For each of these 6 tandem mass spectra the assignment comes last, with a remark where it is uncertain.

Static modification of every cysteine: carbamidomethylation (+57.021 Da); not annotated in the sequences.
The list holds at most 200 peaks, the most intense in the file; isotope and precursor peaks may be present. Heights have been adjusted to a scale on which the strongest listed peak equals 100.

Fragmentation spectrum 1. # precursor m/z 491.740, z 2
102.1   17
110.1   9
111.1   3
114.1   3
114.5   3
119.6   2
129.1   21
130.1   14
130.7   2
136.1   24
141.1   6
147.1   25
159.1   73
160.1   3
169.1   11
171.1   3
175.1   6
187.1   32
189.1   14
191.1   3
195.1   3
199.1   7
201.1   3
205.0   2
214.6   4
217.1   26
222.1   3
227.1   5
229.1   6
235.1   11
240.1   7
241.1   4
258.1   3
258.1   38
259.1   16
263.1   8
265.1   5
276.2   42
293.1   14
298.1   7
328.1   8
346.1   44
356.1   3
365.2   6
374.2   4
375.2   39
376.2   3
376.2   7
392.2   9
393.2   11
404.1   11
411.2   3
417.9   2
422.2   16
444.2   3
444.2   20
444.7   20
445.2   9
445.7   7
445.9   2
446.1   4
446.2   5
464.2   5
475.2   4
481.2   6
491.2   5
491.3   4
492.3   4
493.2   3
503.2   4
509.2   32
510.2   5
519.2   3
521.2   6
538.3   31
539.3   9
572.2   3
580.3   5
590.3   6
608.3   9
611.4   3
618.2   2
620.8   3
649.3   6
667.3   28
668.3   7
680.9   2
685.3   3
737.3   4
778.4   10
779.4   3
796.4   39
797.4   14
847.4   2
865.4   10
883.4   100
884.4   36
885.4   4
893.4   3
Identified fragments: -
Ranked matches: unknown
Measured neutral mass: 981.465 Da

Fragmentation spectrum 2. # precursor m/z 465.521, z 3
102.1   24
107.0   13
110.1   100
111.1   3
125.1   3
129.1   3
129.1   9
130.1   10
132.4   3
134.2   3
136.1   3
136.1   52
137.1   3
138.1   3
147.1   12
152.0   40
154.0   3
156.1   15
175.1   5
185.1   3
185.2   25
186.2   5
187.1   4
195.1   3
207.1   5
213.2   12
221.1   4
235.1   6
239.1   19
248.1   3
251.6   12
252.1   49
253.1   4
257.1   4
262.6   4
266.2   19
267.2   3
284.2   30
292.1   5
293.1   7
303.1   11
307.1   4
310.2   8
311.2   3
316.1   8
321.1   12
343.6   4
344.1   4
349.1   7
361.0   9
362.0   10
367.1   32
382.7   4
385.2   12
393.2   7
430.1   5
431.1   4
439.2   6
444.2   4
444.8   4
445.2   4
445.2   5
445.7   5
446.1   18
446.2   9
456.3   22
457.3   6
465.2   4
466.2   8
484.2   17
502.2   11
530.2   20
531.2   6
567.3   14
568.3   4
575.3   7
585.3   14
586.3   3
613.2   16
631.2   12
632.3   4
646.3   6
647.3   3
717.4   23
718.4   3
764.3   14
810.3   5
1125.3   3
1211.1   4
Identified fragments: -
Ranked matches: unknown
Measured neutral mass: 1393.541 Da

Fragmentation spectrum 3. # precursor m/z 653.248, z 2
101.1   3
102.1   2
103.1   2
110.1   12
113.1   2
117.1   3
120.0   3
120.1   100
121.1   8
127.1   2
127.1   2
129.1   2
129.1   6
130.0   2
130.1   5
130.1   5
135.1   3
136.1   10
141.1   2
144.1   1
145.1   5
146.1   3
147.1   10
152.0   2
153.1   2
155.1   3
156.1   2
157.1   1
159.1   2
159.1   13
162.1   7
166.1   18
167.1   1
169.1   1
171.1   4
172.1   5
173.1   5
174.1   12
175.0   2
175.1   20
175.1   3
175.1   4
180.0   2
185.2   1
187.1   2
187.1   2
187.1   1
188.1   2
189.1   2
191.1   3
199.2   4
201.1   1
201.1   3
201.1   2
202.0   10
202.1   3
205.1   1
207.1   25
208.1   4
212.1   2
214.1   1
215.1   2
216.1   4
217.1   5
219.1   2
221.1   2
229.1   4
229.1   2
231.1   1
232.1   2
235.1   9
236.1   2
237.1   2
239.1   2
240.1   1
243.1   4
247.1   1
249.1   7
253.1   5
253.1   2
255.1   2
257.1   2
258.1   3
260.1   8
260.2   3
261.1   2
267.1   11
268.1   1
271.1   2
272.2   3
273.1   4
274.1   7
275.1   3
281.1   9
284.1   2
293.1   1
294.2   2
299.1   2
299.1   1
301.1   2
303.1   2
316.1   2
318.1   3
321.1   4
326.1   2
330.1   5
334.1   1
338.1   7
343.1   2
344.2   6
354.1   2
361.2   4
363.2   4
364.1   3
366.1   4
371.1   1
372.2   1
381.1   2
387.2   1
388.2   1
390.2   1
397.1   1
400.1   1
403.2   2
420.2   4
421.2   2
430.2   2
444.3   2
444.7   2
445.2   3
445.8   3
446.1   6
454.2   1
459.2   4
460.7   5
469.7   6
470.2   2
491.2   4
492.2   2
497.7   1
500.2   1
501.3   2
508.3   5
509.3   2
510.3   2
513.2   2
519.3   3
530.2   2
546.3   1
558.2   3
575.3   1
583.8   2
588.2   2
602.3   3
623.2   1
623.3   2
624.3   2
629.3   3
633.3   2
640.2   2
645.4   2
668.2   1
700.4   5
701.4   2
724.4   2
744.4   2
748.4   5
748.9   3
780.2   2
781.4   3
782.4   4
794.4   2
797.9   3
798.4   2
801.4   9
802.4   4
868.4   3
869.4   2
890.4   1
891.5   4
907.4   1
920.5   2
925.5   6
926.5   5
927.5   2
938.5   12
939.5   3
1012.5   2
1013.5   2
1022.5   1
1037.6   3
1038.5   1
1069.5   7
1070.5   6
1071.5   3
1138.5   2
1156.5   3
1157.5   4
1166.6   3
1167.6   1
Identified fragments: 175.1 (y1 +R), 361.2 (y3 +EG), 235.1 (b2 +HP), 344.2 (y3-NH3), 1069.5 (y9-H3PO4), 217.1 (b2-H2O), 207.1 (a2), 120.1 (imm. F)
Ranked matches:
* HPS[Phospho]FT[Phospho]N[Deamidated]VEGR with an M+1 precursor 0.45
* HPS[Phospho]FT[Phospho]NVEGR with an M+2 precursor 0.45
Measured neutral mass: 1304.481 Da (M+1 peak)

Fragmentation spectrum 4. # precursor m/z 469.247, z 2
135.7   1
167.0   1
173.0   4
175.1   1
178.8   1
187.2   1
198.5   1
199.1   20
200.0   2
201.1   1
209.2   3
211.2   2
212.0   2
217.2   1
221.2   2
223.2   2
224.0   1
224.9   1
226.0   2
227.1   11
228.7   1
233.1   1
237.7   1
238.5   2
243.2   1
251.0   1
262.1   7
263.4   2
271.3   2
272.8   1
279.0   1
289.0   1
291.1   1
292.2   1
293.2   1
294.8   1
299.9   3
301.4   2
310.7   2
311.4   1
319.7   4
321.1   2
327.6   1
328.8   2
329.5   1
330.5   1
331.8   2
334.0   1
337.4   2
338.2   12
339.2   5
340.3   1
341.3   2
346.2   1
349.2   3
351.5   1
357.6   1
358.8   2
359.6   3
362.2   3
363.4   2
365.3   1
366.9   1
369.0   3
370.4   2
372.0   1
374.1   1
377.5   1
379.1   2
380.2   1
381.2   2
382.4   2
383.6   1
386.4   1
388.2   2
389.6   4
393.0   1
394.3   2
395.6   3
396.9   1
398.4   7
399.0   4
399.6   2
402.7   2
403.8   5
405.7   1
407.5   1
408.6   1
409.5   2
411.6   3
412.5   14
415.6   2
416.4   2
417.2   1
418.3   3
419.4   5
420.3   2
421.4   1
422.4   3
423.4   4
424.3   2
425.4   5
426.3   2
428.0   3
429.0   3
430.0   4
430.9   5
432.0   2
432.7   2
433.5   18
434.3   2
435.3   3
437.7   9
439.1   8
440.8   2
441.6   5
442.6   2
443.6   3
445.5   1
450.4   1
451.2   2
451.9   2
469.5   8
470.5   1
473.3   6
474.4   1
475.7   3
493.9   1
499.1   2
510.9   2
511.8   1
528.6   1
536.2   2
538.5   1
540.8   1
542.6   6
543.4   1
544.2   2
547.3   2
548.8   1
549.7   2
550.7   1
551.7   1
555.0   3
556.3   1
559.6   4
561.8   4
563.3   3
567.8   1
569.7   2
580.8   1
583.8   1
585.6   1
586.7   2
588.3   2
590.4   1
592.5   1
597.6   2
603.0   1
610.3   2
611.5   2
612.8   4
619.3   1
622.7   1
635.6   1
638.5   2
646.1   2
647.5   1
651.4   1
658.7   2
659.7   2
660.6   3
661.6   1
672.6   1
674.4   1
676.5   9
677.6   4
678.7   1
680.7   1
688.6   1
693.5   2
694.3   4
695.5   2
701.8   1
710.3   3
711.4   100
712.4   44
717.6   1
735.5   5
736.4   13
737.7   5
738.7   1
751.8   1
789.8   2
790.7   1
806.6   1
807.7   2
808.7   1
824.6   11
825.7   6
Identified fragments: 262.1 (y2 +SR), 711.4 (y6), 824.6 (y7 +I), 227.1 (b2 +LI), 412.5 (b4 +KG), 676.5 (b6 +S[Phospho]P), 209.2 (b2-H2O), 337.4 (b3-H2O), 338.2 (b3-NH3), 199.1 (a2), 677.6 (b6 M+1), 712.4 (y6 M+1), 825.7 (y7 M+1)
Ranked matches:
* LIKGS[Phospho]PSR 0.65
* LIKGSPS[Phospho]R 0.25
Measured neutral mass: 936.479 Da

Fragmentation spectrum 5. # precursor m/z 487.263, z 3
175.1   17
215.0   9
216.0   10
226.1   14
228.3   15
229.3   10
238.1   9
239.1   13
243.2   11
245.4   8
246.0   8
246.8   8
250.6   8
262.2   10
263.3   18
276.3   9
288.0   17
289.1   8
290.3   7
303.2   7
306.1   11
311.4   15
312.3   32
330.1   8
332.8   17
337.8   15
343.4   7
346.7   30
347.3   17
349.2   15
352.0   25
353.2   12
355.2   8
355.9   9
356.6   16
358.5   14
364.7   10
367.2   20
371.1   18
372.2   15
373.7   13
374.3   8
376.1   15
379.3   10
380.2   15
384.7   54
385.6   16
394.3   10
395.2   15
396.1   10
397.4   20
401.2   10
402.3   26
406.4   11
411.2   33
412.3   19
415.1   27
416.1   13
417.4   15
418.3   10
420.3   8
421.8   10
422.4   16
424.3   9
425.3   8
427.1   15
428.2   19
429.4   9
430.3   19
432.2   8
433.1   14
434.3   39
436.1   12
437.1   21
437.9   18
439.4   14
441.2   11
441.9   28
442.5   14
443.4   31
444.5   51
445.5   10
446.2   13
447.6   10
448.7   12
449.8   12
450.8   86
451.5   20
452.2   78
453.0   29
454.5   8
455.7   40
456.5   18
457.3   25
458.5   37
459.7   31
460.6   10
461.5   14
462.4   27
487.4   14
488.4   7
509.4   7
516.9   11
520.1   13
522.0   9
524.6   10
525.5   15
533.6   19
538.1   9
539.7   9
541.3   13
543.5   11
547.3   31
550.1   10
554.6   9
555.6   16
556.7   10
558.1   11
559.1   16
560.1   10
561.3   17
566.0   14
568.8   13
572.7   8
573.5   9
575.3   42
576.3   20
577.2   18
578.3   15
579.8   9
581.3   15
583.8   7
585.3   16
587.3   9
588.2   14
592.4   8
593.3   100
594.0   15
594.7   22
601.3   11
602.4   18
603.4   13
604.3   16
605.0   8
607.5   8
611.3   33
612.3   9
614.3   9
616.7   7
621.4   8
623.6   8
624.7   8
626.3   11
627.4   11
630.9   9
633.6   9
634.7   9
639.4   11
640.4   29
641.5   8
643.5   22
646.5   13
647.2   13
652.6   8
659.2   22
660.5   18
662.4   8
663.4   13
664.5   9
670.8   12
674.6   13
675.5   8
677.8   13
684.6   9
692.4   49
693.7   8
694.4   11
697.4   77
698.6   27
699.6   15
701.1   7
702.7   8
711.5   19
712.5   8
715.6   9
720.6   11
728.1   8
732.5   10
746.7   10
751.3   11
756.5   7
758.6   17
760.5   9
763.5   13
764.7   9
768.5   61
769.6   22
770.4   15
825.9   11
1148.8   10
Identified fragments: 175.1 (y1 +R), 312.3 (y2 +H), 411.2 (y3 +V), 692.4 (y5 +S[Phospho]N), 346.7 (y5++), 763.5 (y6 +A), 428.2 (b4), 697.4 (b6 +RL), 768.5 (b7 +A), 384.7 (b7++), 643.5 (b11++), 698.6 (b6 M+1), 769.6 (b7 M+1)
Ranked matches:
* [Acetyl]-LGSKRLAS[Phospho]NVHR 0.99
Bond coverage: 6 of 11
Measured neutral mass: 1458.767 Da
Residues the ladder does not order: L1-K4, R5-L6, S8-N9

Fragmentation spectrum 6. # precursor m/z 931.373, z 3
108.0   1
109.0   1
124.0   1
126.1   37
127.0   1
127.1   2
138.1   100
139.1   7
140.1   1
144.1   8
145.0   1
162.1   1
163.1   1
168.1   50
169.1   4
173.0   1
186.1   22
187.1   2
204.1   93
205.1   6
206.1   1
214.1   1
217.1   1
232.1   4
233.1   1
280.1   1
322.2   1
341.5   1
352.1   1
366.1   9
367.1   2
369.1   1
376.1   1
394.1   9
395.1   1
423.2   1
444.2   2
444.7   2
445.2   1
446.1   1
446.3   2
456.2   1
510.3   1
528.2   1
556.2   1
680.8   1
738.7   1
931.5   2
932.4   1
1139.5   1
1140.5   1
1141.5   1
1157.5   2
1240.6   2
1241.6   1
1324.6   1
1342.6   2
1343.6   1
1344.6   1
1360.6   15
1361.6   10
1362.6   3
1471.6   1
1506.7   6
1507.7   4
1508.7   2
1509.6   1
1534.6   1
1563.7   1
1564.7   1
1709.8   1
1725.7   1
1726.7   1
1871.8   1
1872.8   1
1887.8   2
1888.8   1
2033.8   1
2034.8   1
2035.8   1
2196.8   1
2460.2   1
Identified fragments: -
Ranked matches: unidentified
Measured neutral mass: 2791.097 Da

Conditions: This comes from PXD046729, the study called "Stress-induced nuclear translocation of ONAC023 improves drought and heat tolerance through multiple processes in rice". The sample material stems from Oryza sativa. Seedlings crosslinked with EGS and formaldehyde, proteins extracted and immunoprecipitated with anti-FLAG magnetic beads, eluted, briefly run on SDS-PAGE, in-gel trypsin digestion; LC-MS/MS on Orbitrap Velos Pro. Spectra were acquired on LTQ Orbitrap Velos. Fragments were measured at unit resolution, so match them within 0.5 m/z.